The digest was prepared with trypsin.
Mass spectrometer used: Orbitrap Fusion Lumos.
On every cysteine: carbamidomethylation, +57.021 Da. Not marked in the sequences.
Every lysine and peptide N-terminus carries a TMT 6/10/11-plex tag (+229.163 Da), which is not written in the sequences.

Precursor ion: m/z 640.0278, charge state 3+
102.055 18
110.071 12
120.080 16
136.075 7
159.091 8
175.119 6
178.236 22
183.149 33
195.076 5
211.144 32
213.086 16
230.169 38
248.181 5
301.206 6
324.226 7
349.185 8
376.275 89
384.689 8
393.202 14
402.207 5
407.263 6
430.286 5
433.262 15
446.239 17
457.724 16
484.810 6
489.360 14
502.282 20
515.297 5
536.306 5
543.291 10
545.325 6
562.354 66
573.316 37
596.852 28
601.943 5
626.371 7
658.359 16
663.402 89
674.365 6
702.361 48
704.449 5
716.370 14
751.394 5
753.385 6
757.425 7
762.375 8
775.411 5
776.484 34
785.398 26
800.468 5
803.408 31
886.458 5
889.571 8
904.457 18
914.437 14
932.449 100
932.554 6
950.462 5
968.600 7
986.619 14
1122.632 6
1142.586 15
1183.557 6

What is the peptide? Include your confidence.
{"ASNAETEPLLTWK": "99%"}

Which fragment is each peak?
102.06 is imm. E | 159.09 is imm. W | 183.15 is internal-PL-CO | 211.14 is internal-PL | 230.17 is cleaved tag | 301.21 is b1 | 324.23 is internal-PLL | 376.28 is y1 | 484.81 is y6-H2O²⁺ | 502.28 is b3 | 545.33 is y2-NH3 | 562.35 is y2 | 573.32 is b4 | 663.40 is y3 | 674.37 is a5 | 702.36 is b5 | 775.41 is a6 | 776.48 is y4 | 785.40 is b6-H2O | 803.41 is b6 | 889.57 is y5 | 904.46 is a7 | 914.44 is b7-H2O | 932.45 is b7 | 986.62 is y6 | 1142.59 is b9

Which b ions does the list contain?
b1, b3, b4, b5, b6, b7 and b9.

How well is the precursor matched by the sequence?
Expected m/z 640.0277; deviation +0.1 ppm.

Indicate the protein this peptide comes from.
Solute carrier family 13 member 3 (SLC13A3, A0ABI7YIX1), residues 402 to 414.

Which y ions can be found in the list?
y1, y2, y3, y4, y5 and y6.